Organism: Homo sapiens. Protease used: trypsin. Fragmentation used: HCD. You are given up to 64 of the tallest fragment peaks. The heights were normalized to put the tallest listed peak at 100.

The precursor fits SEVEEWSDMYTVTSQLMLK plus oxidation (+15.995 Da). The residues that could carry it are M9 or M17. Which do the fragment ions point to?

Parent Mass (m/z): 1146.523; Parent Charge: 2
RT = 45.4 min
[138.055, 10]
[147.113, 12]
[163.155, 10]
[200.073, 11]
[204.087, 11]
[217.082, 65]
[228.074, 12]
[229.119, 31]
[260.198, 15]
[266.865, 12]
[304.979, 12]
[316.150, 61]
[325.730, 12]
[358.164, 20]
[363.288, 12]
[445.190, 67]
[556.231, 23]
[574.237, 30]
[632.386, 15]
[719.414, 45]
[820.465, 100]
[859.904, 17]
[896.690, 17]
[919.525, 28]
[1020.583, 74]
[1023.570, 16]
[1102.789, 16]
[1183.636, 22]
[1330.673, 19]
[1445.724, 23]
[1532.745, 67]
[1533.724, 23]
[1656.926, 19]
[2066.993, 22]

Result: site M9, SEVEEWSDM(+15.99)YTVTSQLMLK. Take y6 at 719.414, y7 at 820.465 and y9 at 1020.583: this evidence fits M9 and not M17.

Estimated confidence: 0.99
Peak assignments:
ion	m/z
y1	147.11
b2	217.08
int(EV)	229.12
y2	260.20
b3	316.15
int(EVE)	358.16
b4	445.19
b5-H2O	556.23
b5	574.24
y5	632.39
y6	719.41
y7	820.47
y14++	859.90
y8	919.53
y9	1020.58
y10	1183.64
y11	1330.67
y12	1445.72
y13	1532.75